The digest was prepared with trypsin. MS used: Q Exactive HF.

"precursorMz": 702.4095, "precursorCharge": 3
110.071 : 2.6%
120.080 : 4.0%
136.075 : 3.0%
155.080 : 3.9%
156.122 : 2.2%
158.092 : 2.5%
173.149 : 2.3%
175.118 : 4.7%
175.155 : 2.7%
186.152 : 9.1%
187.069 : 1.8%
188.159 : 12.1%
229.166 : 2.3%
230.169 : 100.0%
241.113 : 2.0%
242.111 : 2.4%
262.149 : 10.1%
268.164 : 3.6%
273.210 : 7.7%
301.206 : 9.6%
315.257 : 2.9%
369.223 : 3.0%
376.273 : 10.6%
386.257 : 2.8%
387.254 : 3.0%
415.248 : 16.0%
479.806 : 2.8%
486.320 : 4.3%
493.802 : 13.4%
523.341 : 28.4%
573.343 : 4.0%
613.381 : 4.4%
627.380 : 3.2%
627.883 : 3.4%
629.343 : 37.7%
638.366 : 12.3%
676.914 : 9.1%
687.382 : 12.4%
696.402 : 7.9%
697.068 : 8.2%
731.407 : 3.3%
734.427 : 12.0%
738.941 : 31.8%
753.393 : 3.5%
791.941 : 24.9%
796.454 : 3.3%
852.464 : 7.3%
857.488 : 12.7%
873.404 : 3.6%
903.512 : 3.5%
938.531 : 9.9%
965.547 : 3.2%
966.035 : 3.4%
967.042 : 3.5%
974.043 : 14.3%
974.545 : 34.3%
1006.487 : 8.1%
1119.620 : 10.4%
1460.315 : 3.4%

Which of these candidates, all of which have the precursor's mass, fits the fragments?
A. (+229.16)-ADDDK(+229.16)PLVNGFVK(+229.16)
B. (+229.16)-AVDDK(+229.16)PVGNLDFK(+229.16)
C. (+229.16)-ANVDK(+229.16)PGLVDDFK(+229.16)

The answer is C. Counting the matched b and y ions gives 2 for A, 6 for B and 17 for C.

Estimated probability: 0.99
What each peak is: Imm-F 120.080; int(PG) 155.080; cleaved tag 230.169; int(PGL) 268.164; a1 273.210; b1 301.206; y1 376.273; a2 387.254; b2 415.248; a3 486.320; b5++ 493.802; y2 523.341; b8++ 627.380; b8++ isotope 627.883; b4 629.343; y3 638.366; b9++ 676.914; precursor-H2O+++ 696.402; b10++ 734.427; y9++ 738.941; y4 753.393; b11++ 791.941; y10++ 796.454; y5 852.464; y6 965.547; y8 1119.620
Probable co-eluting peptide: (+229.16)-ITENIGC(+45.99)VM(+15.99)TGM(+15.99)TADSR (3+, m/z 702.65): y1 175.118; y2 262.149; b3 573.343; b4 687.382; b6 857.488; b7 1006.487